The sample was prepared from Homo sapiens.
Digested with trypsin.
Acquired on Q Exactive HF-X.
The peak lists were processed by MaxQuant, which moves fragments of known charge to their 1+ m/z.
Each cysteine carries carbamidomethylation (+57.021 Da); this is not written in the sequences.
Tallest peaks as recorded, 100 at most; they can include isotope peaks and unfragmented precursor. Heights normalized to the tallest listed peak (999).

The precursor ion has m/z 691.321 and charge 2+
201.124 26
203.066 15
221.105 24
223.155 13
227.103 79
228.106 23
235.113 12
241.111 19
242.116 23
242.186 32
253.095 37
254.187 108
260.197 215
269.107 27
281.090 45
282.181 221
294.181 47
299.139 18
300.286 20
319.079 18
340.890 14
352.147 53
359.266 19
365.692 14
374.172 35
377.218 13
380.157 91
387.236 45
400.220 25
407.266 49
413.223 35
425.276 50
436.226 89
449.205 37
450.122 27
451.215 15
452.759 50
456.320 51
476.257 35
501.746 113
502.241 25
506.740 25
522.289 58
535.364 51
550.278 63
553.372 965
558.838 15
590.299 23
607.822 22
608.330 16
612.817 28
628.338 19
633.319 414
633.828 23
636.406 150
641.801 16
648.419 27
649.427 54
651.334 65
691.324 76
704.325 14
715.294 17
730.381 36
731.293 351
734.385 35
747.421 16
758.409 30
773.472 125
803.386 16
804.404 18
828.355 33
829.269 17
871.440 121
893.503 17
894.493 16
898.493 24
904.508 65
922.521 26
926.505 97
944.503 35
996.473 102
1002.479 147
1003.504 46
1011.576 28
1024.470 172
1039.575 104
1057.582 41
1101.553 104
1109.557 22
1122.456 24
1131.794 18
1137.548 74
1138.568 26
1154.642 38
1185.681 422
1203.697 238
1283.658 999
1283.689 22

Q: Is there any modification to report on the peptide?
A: Yes, record phosphorylation on S1 and phosphorylation on T6.

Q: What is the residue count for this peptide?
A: Number of residues: 11.

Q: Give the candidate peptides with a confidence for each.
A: S[+79.9663]LVMHT[+79.9663]PPVLK
Confidence: 99%

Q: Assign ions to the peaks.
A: 260.197 -> y2 +LK; 359.266 -> y3 +V; 456.320 -> y4 +P; 553.372 -> y5 +P; 734.385 -> y6 +T[+79.9663]; 871.440 -> y7 +H; 436.226 -> y7^2+; 1002.479 -> y8 +M; 501.746 -> y8^2+; 1101.553 -> y9 +V; 607.822 -> y10^2+ +L; 281.090 -> b2 +S[+79.9663]L; 380.157 -> b3 +V; 829.269 -> b6 +MHT[+79.9663]; 1122.456 -> b9 +PPV; 242.186 -> y2-H2O; 636.406 -> y6-H3PO4; 773.472 -> y7-H3PO4; 387.236 -> y7-H3PO4^2+; 904.508 -> y8-H3PO4; 452.759 -> y8-H3PO4^2+; 558.838 -> y10-H3PO4^2+; 282.181 -> b3-H3PO4; 413.223 -> b4-H3PO4; 550.278 -> b5-H3PO4; 731.293 -> b6-H3PO4; 828.355 -> b7-H3PO4; 1024.470 -> b9-H3PO4; 1137.548 -> b10-H3PO4; 253.095 -> a2; 691.324 -> precursor^2+; 241.111 -> int(MH-CO); 269.107 -> int(MH); 294.181 -> int(PPV); 319.079 -> int(HT[+79.9663]); 407.266 -> int(PPVL); 450.122 -> int(MHT[+79.9663])

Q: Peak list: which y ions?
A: y2, y3, y4, y5, y6, y7, y8, y9 and y10.